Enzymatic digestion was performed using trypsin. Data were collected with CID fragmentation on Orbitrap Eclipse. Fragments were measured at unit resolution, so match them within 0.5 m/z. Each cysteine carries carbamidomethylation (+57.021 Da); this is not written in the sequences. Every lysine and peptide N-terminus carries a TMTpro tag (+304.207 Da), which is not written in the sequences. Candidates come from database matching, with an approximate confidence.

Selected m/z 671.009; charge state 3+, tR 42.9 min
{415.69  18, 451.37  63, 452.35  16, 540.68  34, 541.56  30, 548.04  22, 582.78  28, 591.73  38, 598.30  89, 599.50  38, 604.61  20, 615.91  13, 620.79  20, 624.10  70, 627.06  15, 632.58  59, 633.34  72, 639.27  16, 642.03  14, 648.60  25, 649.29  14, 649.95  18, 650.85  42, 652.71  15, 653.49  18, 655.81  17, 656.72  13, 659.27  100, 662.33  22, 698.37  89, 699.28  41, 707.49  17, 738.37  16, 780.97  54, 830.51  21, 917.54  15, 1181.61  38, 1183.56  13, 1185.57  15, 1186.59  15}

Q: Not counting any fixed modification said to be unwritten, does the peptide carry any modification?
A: Yes. To report: oxidation on M11.

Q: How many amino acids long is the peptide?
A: 12 residues.

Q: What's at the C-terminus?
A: That is lysine (K).

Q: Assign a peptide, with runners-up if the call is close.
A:
  ENPSANYTTMM(ox)K, probable, 95%

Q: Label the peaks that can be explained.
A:
y1	451.37
y2	598.30
y4	830.51
y4²⁺	415.69
y6²⁺	548.04
b6	917.54
b7²⁺	540.68
b8	1181.61
b8²⁺	591.73
b9²⁺	642.03
b10²⁺	707.49
b11²⁺	780.97
b10-H2O²⁺	698.37
y1 M+1	452.35
y2 M+1	599.50